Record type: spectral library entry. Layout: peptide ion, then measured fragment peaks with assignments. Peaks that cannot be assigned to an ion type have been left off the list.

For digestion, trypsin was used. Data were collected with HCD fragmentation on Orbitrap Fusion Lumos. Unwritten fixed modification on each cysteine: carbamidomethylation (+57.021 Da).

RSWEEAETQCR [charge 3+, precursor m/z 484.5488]
175.119 53 y1
335.148 26 y2
463.208 22 y3
559.263 80 b4
564.255 83 y4
675.288 35 y5-H2O
688.303 100 b5
693.295 54 y5
759.341 49 b6
764.337 25 y6
888.382 24 b7
Assignment confidence: confident

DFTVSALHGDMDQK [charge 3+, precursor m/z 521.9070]
147.112 10 y1
235.107 100 a2
257.160 10 y2-H2O
258.144 23 y2-NH3
263.102 15 b2
275.171 15 y2
415.676 12 y7(2+)
551.251 25 y10(2+)
600.785 13 y11(2+)
651.309 24 y12(2+)
693.284 18 y6
830.343 21 y7
1101.494 13 y10
Assignment confidence: confident